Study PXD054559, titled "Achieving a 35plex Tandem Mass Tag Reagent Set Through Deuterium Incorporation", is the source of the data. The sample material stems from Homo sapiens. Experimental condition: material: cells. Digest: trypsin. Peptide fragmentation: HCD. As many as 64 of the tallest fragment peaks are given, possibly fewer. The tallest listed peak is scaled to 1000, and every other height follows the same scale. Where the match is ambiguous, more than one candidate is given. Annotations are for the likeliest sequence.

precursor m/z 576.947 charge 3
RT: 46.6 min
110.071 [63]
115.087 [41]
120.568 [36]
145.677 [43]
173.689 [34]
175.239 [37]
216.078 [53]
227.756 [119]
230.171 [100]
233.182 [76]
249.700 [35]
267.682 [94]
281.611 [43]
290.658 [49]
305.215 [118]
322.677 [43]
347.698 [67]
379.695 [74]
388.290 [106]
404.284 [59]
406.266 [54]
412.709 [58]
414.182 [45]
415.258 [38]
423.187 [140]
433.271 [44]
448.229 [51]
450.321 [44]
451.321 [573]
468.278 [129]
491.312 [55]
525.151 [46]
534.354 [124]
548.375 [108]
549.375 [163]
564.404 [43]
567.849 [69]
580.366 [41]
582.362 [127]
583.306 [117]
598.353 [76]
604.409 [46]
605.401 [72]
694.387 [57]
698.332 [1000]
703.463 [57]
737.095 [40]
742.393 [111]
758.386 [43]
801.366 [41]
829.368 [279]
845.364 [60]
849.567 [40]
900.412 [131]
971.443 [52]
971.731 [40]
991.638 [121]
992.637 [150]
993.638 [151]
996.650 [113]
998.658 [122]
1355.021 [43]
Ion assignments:
tag ion 305.215
y3-CH4SO++ 347.698
y3++ 379.695
y1 451.321
b1 468.278
y2-CH4SO 534.354
b2 583.306
y2 598.353
y3-CH4SO 694.387
b3 698.332
y3 758.386
b4 829.368
b5 900.412
b6 971.443
Peptide matches:
  (tmtpro)-YDDMAAC(cam)M(ox)K(tmtpro), probability 98%
Mods: a TMTpro tag on the N-terminus, carbamidomethylation on C7, oxidation on M8 and a TMTpro tag on K9
Calculated monoisotopic mass: 1727.8178 Da
Share of listed intensity explained: 46%
Backbone bonds with an ion: 8 of 8
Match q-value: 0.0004
Protein match: 14-3-3 protein zeta/delta (YWHAZ, P63104)
Residues: 19-27
Taxon: Homo sapiens
Residues whose order the peaks leave open: none